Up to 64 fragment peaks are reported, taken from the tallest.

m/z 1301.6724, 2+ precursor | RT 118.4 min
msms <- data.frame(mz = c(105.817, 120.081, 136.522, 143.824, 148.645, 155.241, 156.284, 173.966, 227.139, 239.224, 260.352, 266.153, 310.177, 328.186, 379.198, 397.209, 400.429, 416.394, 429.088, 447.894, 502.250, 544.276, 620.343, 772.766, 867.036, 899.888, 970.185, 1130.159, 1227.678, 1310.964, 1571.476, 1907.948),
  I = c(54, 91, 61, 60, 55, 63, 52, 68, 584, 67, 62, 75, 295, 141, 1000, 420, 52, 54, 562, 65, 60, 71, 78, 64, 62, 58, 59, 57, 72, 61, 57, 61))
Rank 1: [Acetyl]-ALTSFLPAPTQLSQDQLEAEEK[iTRAQ4plex]
Confidence in the match: uncertain
Neutral mass: 2601.330 Da
What each peak is: y4 at 620.343; b2 +[Acetyl]-AL at 227.139; b3 +T at 328.186; b3-H2O at 310.177; b4-H2O at 397.209; b5-H2O at 544.276; F immonium at 120.081

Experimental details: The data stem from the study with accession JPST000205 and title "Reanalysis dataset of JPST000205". Source organism: Homo sapiens. Recorded for this sample: strain: HCT116; material: cells; health: colorectal cancer; itraq mix: metastatic clone (116, 117) vs non-metastatic parent clone (114, 115). The peptides come from proteins digested with trypsin. Acquisition instrument: LTQ Orbitrap Velos.